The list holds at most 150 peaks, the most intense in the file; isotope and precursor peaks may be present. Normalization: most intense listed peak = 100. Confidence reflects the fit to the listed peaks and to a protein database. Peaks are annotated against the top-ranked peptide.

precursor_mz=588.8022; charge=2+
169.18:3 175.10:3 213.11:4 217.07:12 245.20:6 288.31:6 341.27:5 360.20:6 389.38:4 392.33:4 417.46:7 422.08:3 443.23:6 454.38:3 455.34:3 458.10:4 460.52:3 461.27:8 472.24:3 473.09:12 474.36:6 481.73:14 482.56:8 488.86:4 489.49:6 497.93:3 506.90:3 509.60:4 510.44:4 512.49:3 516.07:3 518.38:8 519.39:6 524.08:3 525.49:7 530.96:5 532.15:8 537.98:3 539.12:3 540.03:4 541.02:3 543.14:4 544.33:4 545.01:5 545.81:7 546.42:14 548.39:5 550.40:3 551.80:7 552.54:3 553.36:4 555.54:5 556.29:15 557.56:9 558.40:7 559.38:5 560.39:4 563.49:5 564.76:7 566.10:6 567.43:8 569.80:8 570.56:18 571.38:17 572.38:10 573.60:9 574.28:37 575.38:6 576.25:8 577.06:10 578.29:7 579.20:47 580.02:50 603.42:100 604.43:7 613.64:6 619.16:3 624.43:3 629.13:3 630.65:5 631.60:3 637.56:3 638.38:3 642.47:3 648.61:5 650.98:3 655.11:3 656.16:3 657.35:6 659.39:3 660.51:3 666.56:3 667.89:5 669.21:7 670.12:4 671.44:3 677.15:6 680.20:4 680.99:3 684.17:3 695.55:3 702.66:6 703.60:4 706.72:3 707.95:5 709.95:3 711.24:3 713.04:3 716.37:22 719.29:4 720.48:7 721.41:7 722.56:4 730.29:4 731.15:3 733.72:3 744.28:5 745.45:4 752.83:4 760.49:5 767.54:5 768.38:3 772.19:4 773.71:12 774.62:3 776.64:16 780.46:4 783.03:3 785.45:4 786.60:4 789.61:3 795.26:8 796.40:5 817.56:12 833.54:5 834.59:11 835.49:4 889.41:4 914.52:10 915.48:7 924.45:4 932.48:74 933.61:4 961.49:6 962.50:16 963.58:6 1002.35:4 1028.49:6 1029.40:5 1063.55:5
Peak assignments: 175.10 y(1), 217.07 a(2), 245.20 b(2), 288.31 y(2), 360.20 b(3), 443.23 b(4)-H2O, 461.27 b(4), 546.42 y(4), 556.29 b(5)-H2O, 574.28 b(5), 575.38 b(5) 13C, 580.02 prec-H2O^2, 603.42 y(5), 604.43 y(5) 13C, 716.37 y(6), 760.49 b(7), 817.56 y(7), 889.41 b(8), 914.52 y(8)-H2O, 932.48 y(8), 933.61 y(8) 13C, 1063.55 y(9)
Sequence: IMDTIGEELR
Estimated probability: 0.99
Modified residues: none | Error: +3.6 ppm | Explained intensity: 36% | Cleavages seen: 9 of 9 | Precursor neutral mass: 1175.590 Da | Residues whose order the peaks leave open: none

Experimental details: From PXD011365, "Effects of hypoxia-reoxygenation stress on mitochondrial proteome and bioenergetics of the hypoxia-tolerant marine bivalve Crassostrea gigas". Biological source: Magallana gigas. Recorded for this sample: material: gill mitochondria. The digesting enzyme was trypsin. Peptide fragmentation: CID. Fragment tolerance: 0.5 m/z.